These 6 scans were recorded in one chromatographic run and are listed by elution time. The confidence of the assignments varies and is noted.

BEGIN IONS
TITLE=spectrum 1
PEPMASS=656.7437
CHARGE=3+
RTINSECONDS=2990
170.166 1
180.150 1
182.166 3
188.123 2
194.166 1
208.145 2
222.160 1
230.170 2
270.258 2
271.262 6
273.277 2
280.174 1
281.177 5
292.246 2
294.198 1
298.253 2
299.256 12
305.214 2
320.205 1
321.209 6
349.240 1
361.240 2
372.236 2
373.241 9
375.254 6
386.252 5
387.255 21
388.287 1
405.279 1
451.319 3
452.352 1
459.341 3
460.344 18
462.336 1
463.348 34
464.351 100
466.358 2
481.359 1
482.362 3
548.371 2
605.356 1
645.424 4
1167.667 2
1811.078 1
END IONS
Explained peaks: [(451.32, "y1"), (548.37, "y2"), (645.42, "y3"), (605.36, "b3"), (305.21, "tag ion")]
Possible peptides:
- [+304.2071]-ATQVGEK[+304.2071]PPK[+304.2071] via the M+1 peak (toss-up)

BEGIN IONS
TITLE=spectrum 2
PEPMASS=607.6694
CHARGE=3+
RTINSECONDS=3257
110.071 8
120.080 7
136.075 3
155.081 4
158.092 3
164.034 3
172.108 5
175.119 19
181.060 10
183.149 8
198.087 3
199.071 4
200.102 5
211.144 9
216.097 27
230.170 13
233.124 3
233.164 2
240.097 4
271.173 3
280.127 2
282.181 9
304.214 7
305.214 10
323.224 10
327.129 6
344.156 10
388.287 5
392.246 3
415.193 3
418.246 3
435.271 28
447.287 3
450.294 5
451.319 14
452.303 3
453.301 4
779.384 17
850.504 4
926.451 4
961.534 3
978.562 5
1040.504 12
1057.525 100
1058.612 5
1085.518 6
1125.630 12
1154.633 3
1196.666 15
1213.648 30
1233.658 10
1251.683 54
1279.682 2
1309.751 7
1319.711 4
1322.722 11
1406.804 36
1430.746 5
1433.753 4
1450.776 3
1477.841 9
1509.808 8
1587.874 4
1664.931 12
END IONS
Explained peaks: [(175.12, "y1"), (304.21, "y2^2"), (850.50, "y5"), (978.56, "y6"), (1125.63, "y7"), (1196.67, "y8"), (1309.75, "y9"), (1406.80, "y10"), (1477.84, "y11"), (216.10, "b2"), (344.16, "b3"), (415.19, "b4"), (158.09, "y1-NH3"), (961.53, "y6-NH3"), (198.09, "b2-H2O"), (199.07, "b2-NH3"), (327.13, "b3-NH3"), (282.18, "internal APL"), (120.08, "F immonium"), (305.21, "tag ion")]
Possible peptides:
- SQQAPLAFQAGDK[+304.2071]R (near certain)
Share of listed intensity explained: 30% | Bonds covered: 10 of 13 | Species: Mus musculus

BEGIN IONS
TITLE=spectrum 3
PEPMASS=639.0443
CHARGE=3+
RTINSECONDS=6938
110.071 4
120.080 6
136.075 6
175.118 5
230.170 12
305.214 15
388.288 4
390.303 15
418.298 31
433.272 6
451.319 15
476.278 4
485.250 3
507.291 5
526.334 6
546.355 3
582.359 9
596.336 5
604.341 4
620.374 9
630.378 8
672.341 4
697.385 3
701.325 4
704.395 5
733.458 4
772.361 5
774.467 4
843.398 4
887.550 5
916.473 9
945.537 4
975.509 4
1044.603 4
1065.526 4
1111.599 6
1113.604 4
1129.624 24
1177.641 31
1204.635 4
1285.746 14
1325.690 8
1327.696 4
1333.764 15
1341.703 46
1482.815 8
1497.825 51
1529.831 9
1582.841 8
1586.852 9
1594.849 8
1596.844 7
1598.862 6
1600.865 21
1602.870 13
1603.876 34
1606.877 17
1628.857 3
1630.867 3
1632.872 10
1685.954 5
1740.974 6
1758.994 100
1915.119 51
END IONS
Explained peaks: [(451.32, "y1"), (582.36, "y2"), (945.54, "y5"), (1044.60, "y6"), (1285.75, "y8"), (1497.83, "y10"), (418.30, "b1"), (630.38, "b3"), (1333.76, "b9"), (390.30, "a1"), (1915.12, "precursor"), (305.21, "tag ion")]
Possible peptides:
- [+304.2071]-IPDQLVILDMK[+304.2071] + a sodium ion in place of a proton (+21.982 Da) (site open) (very likely)
Species: Mus musculus

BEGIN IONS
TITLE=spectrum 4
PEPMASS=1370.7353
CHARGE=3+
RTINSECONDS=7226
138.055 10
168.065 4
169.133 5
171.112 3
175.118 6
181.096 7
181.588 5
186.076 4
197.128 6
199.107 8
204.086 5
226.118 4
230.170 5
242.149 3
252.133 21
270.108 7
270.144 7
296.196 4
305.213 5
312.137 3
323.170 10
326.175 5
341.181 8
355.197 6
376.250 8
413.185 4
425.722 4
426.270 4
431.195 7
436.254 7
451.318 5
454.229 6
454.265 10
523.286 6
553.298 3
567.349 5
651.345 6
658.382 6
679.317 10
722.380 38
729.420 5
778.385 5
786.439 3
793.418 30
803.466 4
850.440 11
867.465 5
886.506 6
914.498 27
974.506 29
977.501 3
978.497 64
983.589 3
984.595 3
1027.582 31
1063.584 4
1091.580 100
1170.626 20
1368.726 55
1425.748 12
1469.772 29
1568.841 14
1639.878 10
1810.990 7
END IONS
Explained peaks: [(175.12, "y1"), (679.32, "y6"), (778.39, "y7"), (974.51, "y9"), (1170.63, "y11"), (1368.73, "y13"), (1469.77, "y14"), (1568.84, "y15"), (1639.88, "y16"), (1425.75, "y28^2"), (376.25, "b1"), (523.29, "b2"), (651.35, "b3"), (722.38, "b4"), (793.42, "b5"), (850.44, "b6"), (978.50, "b7"), (1091.58, "b8"), (658.38, "b4-CH4SO"), (729.42, "b5-CH4SO"), (786.44, "b6-CH4SO"), (914.50, "b7-CH4SO"), (1027.58, "b8-CH4SO"), (1063.58, "a8"), (169.13, "internal PV-CO"), (171.11, "internal GL"), (181.10, "internal PT-H2O"), (197.13, "internal PV"), (199.11, "internal PT"), (242.15, "internal QI"), (252.13, "internal PAT-H2O"), (270.11, "internal PDG"), (270.14, "internal PAT"), (296.20, "internal VPV"), (341.18, "internal PATA"), (431.20, "internal PTMT"), (454.23, "internal PDGLA"), (454.27, "internal PATAL"), (553.30, "internal PDGLAV"), (567.35, "internal PATALL"), (305.21, "tag ion")]
Possible peptides:
- [+304.2071]-AM[+15.9949]QAAGQIPATALLPTMTPDGLAVTPTPVPVVGSQMTR via the M+1 peak (very likely)
Share of listed intensity explained: 85% | Bonds covered: 18 of 37 | Species: Mus musculus

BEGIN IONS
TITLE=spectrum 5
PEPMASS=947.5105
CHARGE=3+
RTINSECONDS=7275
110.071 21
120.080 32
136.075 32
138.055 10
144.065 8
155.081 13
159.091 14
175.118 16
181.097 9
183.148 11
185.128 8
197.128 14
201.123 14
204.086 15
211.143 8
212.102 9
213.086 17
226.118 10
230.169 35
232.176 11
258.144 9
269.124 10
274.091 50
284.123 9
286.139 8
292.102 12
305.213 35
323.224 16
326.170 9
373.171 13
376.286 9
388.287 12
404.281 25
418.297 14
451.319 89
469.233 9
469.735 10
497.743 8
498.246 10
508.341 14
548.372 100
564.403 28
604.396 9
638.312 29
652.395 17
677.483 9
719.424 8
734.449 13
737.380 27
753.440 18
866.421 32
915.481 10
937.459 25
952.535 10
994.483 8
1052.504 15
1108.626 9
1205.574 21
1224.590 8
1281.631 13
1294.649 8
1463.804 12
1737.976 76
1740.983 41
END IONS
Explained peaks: [(451.32, "y1"), (548.37, "y2"), (734.45, "y3"), (952.54, "y16^2"), (638.31, "b3"), (737.38, "b4"), (866.42, "b5"), (937.46, "b6"), (994.48, "b7"), (1205.57, "b10-H2O"), (286.14, "internal DLG"), (326.17, "internal PDL"), (120.08, "F immonium"), (159.09, "W immonium"), (305.21, "tag ion")]
Possible peptides:
- [+304.2071]-MSDVEAGGATVFPDLGAAIWPK[+304.2071] (very likely)
Share of listed intensity explained: 37% | Bonds covered: 8 of 21 | Species: Mus musculus | Specificity: one end was not made by the enzyme

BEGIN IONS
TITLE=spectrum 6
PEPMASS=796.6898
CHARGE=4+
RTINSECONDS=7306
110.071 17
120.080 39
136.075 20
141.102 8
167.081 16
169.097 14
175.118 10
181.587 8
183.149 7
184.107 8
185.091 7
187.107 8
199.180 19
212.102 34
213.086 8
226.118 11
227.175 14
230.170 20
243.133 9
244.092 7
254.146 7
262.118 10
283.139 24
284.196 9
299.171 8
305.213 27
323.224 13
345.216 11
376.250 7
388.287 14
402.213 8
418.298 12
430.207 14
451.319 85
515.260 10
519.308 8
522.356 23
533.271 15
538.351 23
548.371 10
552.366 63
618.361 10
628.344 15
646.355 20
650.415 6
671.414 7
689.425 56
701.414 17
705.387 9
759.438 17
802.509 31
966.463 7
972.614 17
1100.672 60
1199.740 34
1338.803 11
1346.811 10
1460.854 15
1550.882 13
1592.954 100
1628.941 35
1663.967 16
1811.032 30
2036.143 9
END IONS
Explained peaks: [(451.32, "y1"), (552.37, "y2"), (689.43, "y3"), (345.22, "y3^2"), (802.51, "y4"), (972.61, "y6"), (1100.67, "y8"), (1199.74, "y9"), (1346.81, "y10"), (1460.85, "y11"), (1628.94, "y13"), (227.18, "b2"), (284.20, "b3"), (646.36, "b7"), (759.44, "b8"), (671.41, "y3-H2O"), (628.34, "b7-H2O"), (199.18, "a2"), (618.36, "a7"), (141.10, "internal PA-CO"), (169.10, "internal PA"), (184.11, "internal PN-CO"), (185.09, "internal DP-CO"), (212.10, "internal PN"), (213.09, "internal DP"), (243.13, "internal LE"), (262.12, "internal NF"), (283.14, "internal NPA"), (299.17, "internal GAGI"), (430.21, "internal PANF"), (110.07, "H immonium"), (120.08, "F immonium"), (305.21, "tag ion")]
Possible peptides:
- IIGFGSALLEEVDPNPANFVGAGIIHTK[+304.2071] (near certain)
Share of listed intensity explained: 61% | Bonds covered: 14 of 27 | Species: Mus musculus

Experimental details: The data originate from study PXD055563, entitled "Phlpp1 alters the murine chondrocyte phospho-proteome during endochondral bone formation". Source organism: Mus musculus. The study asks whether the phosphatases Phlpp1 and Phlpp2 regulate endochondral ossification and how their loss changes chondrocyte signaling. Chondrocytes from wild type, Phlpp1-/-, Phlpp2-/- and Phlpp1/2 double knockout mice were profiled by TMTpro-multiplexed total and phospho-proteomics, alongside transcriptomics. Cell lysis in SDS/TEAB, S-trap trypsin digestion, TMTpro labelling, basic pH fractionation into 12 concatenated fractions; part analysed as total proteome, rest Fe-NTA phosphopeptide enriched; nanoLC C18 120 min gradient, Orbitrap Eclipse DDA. Experimental condition: material: chondrocytes; extract: total protein (unenriched); fraction: 11. The peptides result from digestion with trypsin.